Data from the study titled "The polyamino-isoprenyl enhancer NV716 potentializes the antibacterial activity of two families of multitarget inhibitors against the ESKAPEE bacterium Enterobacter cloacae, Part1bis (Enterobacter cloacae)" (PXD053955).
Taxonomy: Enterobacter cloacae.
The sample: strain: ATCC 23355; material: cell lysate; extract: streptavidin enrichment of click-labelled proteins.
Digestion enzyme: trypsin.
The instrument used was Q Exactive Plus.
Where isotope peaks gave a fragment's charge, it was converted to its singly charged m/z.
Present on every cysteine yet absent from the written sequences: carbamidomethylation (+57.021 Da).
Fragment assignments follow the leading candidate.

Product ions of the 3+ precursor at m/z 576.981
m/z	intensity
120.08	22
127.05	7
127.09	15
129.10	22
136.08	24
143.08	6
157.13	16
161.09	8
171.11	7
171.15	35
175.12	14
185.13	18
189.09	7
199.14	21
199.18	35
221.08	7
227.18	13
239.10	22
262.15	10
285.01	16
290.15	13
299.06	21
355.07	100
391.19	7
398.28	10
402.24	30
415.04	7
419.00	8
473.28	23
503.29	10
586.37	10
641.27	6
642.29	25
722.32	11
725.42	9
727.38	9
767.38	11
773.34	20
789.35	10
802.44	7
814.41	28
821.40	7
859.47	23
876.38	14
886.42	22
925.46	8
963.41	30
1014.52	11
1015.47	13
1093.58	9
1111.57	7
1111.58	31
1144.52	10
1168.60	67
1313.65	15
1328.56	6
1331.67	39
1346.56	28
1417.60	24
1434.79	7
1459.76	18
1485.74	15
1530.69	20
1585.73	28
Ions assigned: 402.24 [y4], 503.29 [y5 +T], 727.38 [y7 +SH], 814.41 [y8 +S], 1014.52 [y10 +SL], 1111.57 [y11 +P], 1168.60 [y12 +G], 1331.67 [y13 +Y], 227.18 [b2 +LL], 398.28 [b3 +K[Carbamyl]], 802.44 [b7], 129.10 [y1-H2O], 1313.65 [y13-H2O], 1485.74 [y14-NH3], 199.18 [a2], 136.08 [Y immonium]
Rank 1: LLK[Carbamyl]YGPSLSSHTPTGK [90%]
Modified residues: carbamylation on K3
Calculated mass: 1727.9206 Da
Backbone bonds with an ion: 10 of 15